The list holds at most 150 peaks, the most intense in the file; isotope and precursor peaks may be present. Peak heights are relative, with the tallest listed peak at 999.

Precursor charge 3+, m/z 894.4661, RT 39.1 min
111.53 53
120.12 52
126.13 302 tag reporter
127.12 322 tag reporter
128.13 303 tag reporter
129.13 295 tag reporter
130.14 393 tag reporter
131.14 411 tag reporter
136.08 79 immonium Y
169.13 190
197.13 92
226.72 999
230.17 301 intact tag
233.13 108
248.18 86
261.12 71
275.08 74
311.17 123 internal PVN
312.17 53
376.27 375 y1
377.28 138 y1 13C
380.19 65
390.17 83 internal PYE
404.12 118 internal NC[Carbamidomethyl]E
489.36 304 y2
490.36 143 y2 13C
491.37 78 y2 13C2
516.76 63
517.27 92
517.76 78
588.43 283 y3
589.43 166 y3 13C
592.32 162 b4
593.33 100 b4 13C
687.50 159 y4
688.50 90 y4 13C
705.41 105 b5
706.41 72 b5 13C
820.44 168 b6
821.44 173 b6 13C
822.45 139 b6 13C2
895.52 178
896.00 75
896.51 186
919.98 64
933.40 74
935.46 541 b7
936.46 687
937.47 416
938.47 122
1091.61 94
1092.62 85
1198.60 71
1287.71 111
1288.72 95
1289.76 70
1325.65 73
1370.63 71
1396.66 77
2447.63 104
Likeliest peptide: [TMT6plex]-GFTGIDDPYEAPVNC[Carbamidomethyl]EVVLK[TMT6plex] - very likely, 90%
PTMs: a TMT 6/10/11-plex tag on the N-terminus, carbamidomethylation on C15 and a TMT 6/10/11-plex tag on K20 | Elemental formula: C115[13C]8H191N25[15N]2O37S | Precursor error: -2.2 ppm | Protein: Adenylyl-sulfate kinase 2, chloroplastic (APK2, O49196) | Location: 245-264 | Species: Arabidopsis thaliana | Stretches of unproven order: G1-G4, P8-E16

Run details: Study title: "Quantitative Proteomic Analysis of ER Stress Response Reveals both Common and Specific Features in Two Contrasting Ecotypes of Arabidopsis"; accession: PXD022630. Derived from Arabidopsis thaliana. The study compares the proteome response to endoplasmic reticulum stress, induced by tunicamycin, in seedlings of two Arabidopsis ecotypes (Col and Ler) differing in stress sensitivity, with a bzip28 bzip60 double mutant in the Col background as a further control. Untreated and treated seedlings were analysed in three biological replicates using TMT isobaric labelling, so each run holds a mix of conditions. Conditions of this sample: material: whole seedlings. Peptides were generated by digestion with trypsin. Precursors were fragmented using HCD; instrument: Q Exactive.